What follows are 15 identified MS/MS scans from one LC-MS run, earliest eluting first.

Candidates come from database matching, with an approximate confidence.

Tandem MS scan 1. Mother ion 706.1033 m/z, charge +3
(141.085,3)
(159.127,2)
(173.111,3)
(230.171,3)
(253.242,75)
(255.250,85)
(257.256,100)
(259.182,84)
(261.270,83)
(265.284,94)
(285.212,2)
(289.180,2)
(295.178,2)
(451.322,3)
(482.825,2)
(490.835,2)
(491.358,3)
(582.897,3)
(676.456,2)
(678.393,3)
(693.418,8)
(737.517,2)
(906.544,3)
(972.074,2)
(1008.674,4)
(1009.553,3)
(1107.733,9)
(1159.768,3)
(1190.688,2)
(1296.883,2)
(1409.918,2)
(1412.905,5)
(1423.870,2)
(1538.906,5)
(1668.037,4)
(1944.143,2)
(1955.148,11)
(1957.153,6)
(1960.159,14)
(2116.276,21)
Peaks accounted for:
y1 +K[TMTpro]: 451.322
y3 +NQ: 693.418
y6 +TSQ: 1009.553
b1 +[TMTpro]-K[TMTpro]: 737.517
b4 +VTA: 1008.674
b5 +V: 1107.733
b8 +TSQ: 1423.870
prec: 2116.276
Candidate: [TMTpro]-K[TMTpro]VTAVTSQNQK[TMTpro] (90%)
Modifications: a TMTpro tag on the N-terminus, a TMTpro tag on K1 and a TMTpro tag on K11
Calculated monoisotopic mass: 2115.2833 Da

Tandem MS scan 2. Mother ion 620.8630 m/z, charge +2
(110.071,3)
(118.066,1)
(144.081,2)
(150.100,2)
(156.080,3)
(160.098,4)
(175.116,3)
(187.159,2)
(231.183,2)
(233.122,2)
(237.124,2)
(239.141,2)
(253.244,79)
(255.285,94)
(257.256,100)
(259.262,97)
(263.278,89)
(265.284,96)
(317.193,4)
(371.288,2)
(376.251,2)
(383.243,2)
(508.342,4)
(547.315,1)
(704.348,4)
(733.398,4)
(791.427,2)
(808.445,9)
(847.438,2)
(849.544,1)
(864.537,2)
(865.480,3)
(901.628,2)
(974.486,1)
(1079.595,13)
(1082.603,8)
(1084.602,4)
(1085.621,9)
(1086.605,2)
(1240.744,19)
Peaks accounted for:
y2 +GK[TMTpro]: 508.342
y6: 865.480
b1 +[TMTpro]-A: 376.251
b4 +GGG: 547.315
b5 +W: 733.398
y5-NH3: 791.427
Candidate: [TMTpro]-AGGGWGK[TMTpro] (90%)
Modifications: a TMTpro tag on the N-terminus and a TMTpro tag on K7
Calculated monoisotopic mass: 1239.7221 Da

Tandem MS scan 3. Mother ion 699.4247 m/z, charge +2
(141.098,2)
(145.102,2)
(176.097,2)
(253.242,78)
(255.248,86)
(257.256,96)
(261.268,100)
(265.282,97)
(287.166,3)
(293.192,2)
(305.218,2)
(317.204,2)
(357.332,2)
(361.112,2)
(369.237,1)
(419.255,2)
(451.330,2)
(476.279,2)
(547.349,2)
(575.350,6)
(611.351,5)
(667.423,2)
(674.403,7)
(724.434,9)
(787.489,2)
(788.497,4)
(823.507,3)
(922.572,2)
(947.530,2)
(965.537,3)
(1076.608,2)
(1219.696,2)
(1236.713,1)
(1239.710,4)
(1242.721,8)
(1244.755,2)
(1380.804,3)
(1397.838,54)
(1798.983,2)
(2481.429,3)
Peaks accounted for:
y2 +C[Carbamidomethyl]K[TMTpro]: 611.351
y3 +L: 724.434
y4 +V: 823.507
y5 +V: 922.572
b1 +[TMTpro]-N: 419.255
b2 +G: 476.279
b3 +V: 575.350
b4 +V: 674.403
b5 +L: 787.489
b6 +C[Carbamidomethyl]: 947.530
a3: 547.349
prec: 1397.838
Candidate: [TMTpro]-NGVVLC[Carbamidomethyl]K[TMTpro] (90%)
Modifications: a TMTpro tag on the N-terminus, carbamidomethylation on C6 and a TMTpro tag on K7
Calculated monoisotopic mass: 1396.8358 Da

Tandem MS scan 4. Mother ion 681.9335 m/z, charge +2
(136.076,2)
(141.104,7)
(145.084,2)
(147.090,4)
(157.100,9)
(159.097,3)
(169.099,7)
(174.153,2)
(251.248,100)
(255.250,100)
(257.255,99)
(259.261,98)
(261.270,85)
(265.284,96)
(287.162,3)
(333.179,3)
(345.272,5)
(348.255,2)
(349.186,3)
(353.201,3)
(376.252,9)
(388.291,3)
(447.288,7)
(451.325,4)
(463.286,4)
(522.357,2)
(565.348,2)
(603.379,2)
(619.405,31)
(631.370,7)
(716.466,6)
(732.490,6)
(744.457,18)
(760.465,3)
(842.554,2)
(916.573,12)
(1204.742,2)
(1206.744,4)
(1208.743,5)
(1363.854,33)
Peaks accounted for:
y1 +K[TMTpro]: 451.325
y2 +A: 522.357
y3 +P: 619.405
y4 +L: 732.490
y6 +PS: 916.573
b1 +[TMTpro]-A: 376.252
b2 +A: 447.288
b4 +PS: 631.370
b5 +L: 744.457
a1: 348.255
a4: 603.379
a5: 716.466
Candidate: [TMTpro]-AAPSLPAK[TMTpro] (90%)
Modifications: a TMTpro tag on the N-terminus and a TMTpro tag on K8
Calculated monoisotopic mass: 1361.8528 Da

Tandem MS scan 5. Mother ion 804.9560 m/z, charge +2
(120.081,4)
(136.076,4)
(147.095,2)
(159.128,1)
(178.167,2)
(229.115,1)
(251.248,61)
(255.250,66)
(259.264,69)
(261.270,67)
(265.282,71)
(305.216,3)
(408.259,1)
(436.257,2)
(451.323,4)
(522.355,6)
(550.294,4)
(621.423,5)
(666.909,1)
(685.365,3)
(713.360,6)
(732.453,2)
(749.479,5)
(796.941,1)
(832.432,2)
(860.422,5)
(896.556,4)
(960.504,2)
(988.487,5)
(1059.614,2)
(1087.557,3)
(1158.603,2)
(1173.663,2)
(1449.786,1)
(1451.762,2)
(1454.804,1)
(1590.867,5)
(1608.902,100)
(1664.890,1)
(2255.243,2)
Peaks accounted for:
y1 +K[TMTpro]: 451.323
y2 +A: 522.355
y3 +V: 621.423
y4 +Q: 749.479
y5 +F: 896.556
y6 +Y: 1059.614
y7 +N: 1173.663
b1 +[TMTpro]-M: 436.257
b2 +N: 550.294
b3 +Y: 713.360
b4 +F: 860.422
b5 +Q: 988.487
b6 +V: 1087.557
b7 +A: 1158.603
y4-NH3: 732.453
a1: 408.259
a3: 685.365
a4: 832.432
prec: 1608.902
immonium F: 120.081
immonium Y: 136.076
whole tag: 305.216
Candidate: [TMTpro]-MNYFQVAK[TMTpro] (90%)
Modifications: a TMTpro tag on the N-terminus and a TMTpro tag on K8
Calculated monoisotopic mass: 1607.8991 Da

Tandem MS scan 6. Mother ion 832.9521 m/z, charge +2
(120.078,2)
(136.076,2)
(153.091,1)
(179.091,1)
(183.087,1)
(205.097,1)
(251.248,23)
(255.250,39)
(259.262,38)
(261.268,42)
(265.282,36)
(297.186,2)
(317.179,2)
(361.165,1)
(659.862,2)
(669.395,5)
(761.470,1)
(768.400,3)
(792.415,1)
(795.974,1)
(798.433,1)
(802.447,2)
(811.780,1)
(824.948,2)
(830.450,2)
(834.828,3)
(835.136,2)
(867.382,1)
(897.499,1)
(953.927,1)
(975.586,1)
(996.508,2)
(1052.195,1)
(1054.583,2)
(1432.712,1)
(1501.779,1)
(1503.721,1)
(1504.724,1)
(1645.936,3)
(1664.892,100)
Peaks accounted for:
y3 +SMK[TMTpro]: 669.395
y4 +E: 798.433
y5 +V: 897.499
b4: 768.400
b6 +VE: 996.508
prec: 1664.892
immonium F: 120.078
Candidate: [TMTpro]-MQGFVESMK[TMTpro] (90%)
Modifications: a TMTpro tag on the N-terminus and a TMTpro tag on K9
Calculated monoisotopic mass: 1663.8923 Da
Source protein: Thrombospondin-3 (Thbs3, G3HC49)
Residues: 180-188

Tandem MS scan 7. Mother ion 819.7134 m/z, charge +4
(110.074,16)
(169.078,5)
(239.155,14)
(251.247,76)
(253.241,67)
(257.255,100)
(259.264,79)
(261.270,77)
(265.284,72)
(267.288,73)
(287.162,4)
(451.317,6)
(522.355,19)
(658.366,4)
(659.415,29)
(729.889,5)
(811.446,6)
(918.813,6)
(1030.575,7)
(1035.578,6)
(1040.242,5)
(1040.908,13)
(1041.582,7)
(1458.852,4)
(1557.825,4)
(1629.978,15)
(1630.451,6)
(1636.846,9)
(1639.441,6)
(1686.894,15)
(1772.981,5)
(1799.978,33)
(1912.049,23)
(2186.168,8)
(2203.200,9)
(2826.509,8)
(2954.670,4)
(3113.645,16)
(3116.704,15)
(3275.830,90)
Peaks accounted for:
y1 +K[TMTpro]: 451.317
y2 +A: 522.355
y3 +H: 659.415
b9: 1686.894
b10 +L: 1799.978
b12++ +IF: 1030.575
b19+++: 918.813
y11-H2O: 1458.852
b14-H2O: 2186.168
prec: 3275.830
immonium H: 110.074
Candidate: [TMTpro]-FQESNDK[TMTpro]TQLIFGSVTNVHAK[TMTpro] (90%)
Modifications: a TMTpro tag on the N-terminus, a TMTpro tag on K7 and a TMTpro tag on K21
Calculated monoisotopic mass: 3274.8132 Da

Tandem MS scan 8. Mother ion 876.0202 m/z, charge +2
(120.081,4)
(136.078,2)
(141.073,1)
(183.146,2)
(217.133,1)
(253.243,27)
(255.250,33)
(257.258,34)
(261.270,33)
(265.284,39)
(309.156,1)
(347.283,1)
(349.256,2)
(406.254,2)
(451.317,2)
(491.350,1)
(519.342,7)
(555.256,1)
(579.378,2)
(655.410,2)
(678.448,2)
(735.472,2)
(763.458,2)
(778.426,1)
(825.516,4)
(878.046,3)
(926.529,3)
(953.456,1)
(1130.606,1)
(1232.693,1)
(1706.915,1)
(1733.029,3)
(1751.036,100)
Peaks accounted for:
y1 +K[TMTpro]: 451.317
y2 +Q: 579.378
y3 +V: 678.448
y4 +F: 825.516
y7 +PFY: 1232.693
b1 +[TMTpro]-T: 406.254
b2 +L: 519.342
b4 +PF: 763.458
b5 +Y: 926.529
a2: 491.350
a4: 735.472
prec: 1751.036
immonium F: 120.081
immonium Y: 136.078
Candidate: [TMTpro]-TLPFYFVQK[TMTpro] (90%)
Modifications: a TMTpro tag on the N-terminus and a TMTpro tag on K9
Calculated monoisotopic mass: 1750.0315 Da
Source protein: Protein mono-ADP-ribosyltransferase PARP12 (Parp12, A0A8C2LU62)
Residues: 546-554

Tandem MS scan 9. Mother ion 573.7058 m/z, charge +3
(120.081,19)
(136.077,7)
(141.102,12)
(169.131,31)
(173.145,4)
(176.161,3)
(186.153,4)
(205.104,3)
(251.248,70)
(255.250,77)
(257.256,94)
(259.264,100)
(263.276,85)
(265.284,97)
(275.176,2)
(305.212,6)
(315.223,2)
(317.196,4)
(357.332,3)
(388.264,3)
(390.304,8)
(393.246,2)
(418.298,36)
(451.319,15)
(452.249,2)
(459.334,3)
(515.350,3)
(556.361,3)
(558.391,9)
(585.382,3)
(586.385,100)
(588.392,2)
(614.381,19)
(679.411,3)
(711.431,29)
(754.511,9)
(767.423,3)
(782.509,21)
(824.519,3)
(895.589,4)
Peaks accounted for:
y1 +K[TMTpro]: 451.319
y2 +Y: 614.381
y3 +P: 711.431
y4 +L: 824.519
b1 +[TMTpro]-L: 418.298
b2 +P: 515.350
b3 +A: 586.385
b5 +PV: 782.509
b6 +L: 895.589
a1: 390.304
a3: 558.391
a5: 754.511
immonium Y: 136.077
whole tag: 305.212
Candidate: [TMTpro]-LPAPVLLPYK[TMTpro] (99%)
Modifications: a TMTpro tag on the N-terminus and a TMTpro tag on K10
Calculated monoisotopic mass: 1718.0992 Da

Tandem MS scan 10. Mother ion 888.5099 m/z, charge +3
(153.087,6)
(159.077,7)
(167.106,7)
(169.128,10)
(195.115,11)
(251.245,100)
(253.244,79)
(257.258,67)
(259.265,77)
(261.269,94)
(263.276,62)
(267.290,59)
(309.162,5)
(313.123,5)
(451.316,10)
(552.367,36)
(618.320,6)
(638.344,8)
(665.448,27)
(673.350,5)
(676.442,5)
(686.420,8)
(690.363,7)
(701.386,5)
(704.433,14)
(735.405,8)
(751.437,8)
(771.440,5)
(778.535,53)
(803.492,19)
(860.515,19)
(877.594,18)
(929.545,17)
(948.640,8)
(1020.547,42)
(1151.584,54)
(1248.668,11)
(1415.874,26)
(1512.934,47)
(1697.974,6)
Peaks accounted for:
y1 +K[TMTpro]: 451.316
y2 +T: 552.367
y3 +L: 665.448
y4 +I: 778.535
y5 +V: 877.594
y6 +A: 948.640
y11: 1415.874
y12 +P: 1512.934
b4: 704.433
b5 +V: 803.492
b6 +G: 860.515
b7 +C[Carbamidomethyl]: 1020.547
b8 +M: 1151.584
b4-H2O: 686.420
Candidate: [TMTpro]-GLQTVGC[Carbamidomethyl]MPPPVSSAVILTK[TMTpro] (99%)
Modifications: a TMTpro tag on the N-terminus, carbamidomethylation on C7 and a TMTpro tag on K20
Calculated monoisotopic mass: 2662.5047 Da

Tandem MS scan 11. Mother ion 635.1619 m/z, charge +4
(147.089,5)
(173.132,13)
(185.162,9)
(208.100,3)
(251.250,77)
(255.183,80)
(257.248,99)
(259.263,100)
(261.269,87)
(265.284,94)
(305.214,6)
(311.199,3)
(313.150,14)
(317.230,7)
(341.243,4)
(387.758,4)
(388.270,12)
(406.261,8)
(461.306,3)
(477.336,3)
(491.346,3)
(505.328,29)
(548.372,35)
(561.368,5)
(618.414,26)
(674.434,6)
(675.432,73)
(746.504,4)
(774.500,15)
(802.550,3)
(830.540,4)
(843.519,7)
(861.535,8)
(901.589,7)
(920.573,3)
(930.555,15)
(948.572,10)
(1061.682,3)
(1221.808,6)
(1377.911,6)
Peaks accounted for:
y2 +PK[TMTpro]: 548.372
y5 +LQK[TMTpro]: 1221.808
y7 +GV: 1377.911
b1 +[TMTpro]-T: 406.261
b2 +V: 505.328
b3 +L: 618.414
b4 +G: 675.432
b5 +V: 774.500
b6 +S: 861.535
b7 +S: 948.572
y10-NH3++: 830.540
b6-H2O: 843.519
b7-H2O: 930.555
a2: 477.336
a5: 746.504
a7: 920.573
whole tag: 305.214
Candidate: [TMTpro]-TVLGVSSLVGVLQK[TMTpro]PK[TMTpro] (99%)
Modifications: a TMTpro tag on the N-terminus, a TMTpro tag on K14 and a TMTpro tag on K16
Calculated monoisotopic mass: 2536.6138 Da

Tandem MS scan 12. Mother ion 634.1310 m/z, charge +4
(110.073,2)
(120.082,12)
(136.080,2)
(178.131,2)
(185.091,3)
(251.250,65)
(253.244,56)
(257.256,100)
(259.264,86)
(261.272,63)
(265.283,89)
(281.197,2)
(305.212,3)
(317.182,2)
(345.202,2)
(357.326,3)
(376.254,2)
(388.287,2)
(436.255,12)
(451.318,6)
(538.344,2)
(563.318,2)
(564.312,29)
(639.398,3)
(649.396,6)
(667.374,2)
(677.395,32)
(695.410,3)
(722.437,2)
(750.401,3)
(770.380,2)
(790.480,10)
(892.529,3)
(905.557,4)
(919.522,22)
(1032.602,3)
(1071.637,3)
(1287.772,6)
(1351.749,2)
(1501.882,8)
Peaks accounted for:
y1 +K[TMTpro]: 451.318
y3 +TS: 639.398
y6 +TDK[TMTpro]: 1287.772
b1 +[TMTpro]-M: 436.255
b2 +Q: 564.312
b3 +L: 677.395
b4 +L: 790.480
b5 +E: 919.522
b6 +I: 1032.602
a3: 649.396
whole tag: 305.212
Candidate: [TMTpro]-MQLLEIITTDK[TMTpro]TSK[TMTpro] (99%)
Modifications: a TMTpro tag on the N-terminus, a TMTpro tag on K11 and a TMTpro tag on K14
Calculated monoisotopic mass: 2532.5018 Da
Source protein: Trifunctional enzyme subunit alpha, mitochondrial (Hadha, G3GXQ3)
Residues: 506-519

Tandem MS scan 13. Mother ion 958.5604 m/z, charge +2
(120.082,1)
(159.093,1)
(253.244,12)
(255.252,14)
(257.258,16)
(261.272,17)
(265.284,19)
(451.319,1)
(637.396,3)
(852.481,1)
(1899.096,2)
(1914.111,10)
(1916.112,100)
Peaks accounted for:
y1 +K[TMTpro]: 451.319
y2 +W: 637.396
b5: 852.481
prec: 1916.112
immonium F: 120.082
immonium W: 159.093
Candidate: [TMTpro]-GLETFSQLVWK[TMTpro] (90%)
Modifications: a TMTpro tag on the N-terminus and a TMTpro tag on K11
Calculated monoisotopic mass: 1915.1064 Da

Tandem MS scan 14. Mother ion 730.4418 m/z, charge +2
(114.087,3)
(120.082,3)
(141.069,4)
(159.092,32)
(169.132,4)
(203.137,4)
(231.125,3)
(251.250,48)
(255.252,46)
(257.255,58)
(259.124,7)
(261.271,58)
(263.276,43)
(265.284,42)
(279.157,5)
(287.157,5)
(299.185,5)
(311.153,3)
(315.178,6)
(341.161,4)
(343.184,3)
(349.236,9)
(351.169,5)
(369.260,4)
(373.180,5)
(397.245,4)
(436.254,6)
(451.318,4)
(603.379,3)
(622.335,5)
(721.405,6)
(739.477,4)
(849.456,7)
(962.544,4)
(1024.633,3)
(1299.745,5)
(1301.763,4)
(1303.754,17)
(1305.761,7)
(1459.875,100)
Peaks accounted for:
y6: 739.477
y8 +WV: 1024.633
b1 +[TMTpro]-M: 436.254
b2 +W: 622.335
b3 +V: 721.405
b4 +Q: 849.456
b5 +L: 962.544
prec: 1459.875
immonium W: 159.092
Candidate: [TMTpro]-MWVQLLIPR (90%)
Modifications: a TMTpro tag on the N-terminus
Calculated monoisotopic mass: 1458.8706 Da
Source protein: Proteasome activator complex subunit 3 (Psme3, G3HLZ2)
Residues: 138-146

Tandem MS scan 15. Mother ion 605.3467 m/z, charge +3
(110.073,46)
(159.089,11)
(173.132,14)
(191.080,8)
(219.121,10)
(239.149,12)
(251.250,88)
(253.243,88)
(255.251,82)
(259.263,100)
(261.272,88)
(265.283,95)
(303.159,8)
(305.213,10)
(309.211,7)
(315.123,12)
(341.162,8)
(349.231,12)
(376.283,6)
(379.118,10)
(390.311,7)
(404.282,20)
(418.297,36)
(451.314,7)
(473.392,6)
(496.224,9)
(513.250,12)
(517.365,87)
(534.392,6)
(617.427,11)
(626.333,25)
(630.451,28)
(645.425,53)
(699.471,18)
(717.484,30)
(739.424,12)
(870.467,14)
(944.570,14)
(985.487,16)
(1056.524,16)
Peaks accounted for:
y4: 513.250
y5 +L: 626.333
y6 +L: 739.424
y7 +M: 870.467
y8 +D: 985.487
y9 +A: 1056.524
b1 +[TMTpro]-L: 418.297
b2 +V: 517.365
b3 +Q: 645.425
b6 +LAD: 944.570
y4-NH3: 496.224
a3: 617.427
immonium H: 110.073
whole tag: 305.213
Candidate: [TMTpro]-LVQLADMLLNHSR (99%)
Modifications: a TMTpro tag on the N-terminus
Calculated monoisotopic mass: 1813.0205 Da

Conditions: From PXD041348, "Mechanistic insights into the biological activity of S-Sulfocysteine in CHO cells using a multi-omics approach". Source species: Cricetulus griseus. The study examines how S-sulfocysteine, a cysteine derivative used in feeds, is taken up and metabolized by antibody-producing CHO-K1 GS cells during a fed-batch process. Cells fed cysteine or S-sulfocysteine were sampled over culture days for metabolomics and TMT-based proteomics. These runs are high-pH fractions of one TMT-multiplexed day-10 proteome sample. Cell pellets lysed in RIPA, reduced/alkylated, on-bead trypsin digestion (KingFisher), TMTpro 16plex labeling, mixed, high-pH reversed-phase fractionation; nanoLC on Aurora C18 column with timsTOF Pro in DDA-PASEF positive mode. Conditions of this sample: run type: fraction series; strain: CHO-K1 GS; material: cells; extract: tryptic peptides, high pH reversed-phase fraction; fraction: fraction 4. The protein sample was treated with trypsin for digestion. The instrument was timsTOF Pro.